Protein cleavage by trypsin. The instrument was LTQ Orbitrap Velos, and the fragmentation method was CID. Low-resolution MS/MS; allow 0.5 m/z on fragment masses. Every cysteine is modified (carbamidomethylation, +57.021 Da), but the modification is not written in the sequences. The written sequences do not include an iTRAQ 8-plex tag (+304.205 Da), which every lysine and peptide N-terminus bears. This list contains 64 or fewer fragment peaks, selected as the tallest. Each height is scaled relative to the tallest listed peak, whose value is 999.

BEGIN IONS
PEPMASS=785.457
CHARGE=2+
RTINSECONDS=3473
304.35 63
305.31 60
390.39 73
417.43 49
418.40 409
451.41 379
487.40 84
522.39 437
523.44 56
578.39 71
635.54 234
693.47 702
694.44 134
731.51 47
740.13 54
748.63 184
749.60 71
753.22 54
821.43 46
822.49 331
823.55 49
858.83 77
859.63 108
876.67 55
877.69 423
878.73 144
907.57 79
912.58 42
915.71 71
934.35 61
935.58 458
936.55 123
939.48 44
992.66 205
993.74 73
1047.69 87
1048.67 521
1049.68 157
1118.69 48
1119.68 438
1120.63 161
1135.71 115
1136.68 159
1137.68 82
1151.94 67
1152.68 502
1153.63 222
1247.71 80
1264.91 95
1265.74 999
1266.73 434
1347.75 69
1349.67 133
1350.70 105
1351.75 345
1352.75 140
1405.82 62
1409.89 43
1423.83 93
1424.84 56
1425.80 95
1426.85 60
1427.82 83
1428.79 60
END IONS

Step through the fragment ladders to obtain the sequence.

The neutral mass of the precursor (m/z 785.457, 2+) is 1568.899 Da.

y series (read from the C-terminus; start 19.018, water plus a proton):
y1 451.41: +432.39 = K(+304.21)
y2 522.39: +70.98 = A
y3 635.54: +113.15 = L/I
y4 748.63: +113.09 = L/I
y5 877.69: +129.06 = E
y6 992.66: +114.97 = D
y7 1152.68: +160.02 = C(+57.02)
From the last y ion to the intact peptide (MH+): 417.23 = L/I with the terminal +304.21

For the b series, read from the N-terminus and start from a proton (1.007):
b1 418.40: +417.39 = L/I with the terminal +304.21
b2 578.39: +159.99 = C(+57.02)
b3 693.47: +115.08 = D
b4 822.49: +129.02 = E
b5 935.58: +113.09 = L/I
b6 1048.67: +113.09 = L/I
b7 1119.68: +71.01 = A
(MH+ - H2O) less the final b ion: 432.22 = K(+304.21)

Assigned peptide ICDELIAK, theoretical mass 1568.906 Da. Note that the steps do not separate L from I.

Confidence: firm, 99%
Peaks accounted for:
451.41  y1 +K
522.39  y2 +A
635.54  y3 +I
748.63  y4 +L
877.69  y5 +E
992.66  y6 +D
1152.68  y7 +C
418.40  b1 +I
578.39  b2 +C
693.47  b3 +D
822.49  b4 +E
935.58  b5 +L
1048.67  b6 +I
1119.68  b7 +A
731.51  y4-NH3
859.63  y5-H2O
1135.71  y7-NH3
390.39  a1
907.57  a5
523.44  y2 iso1
694.44  b3 iso1
749.60  y4 iso1
823.55  b4 iso1
878.73  y5 iso1
936.55  b5 iso1
993.74  y6 iso1
1049.68  b6 iso1
1120.63  b7 iso1
1153.63  y7 iso1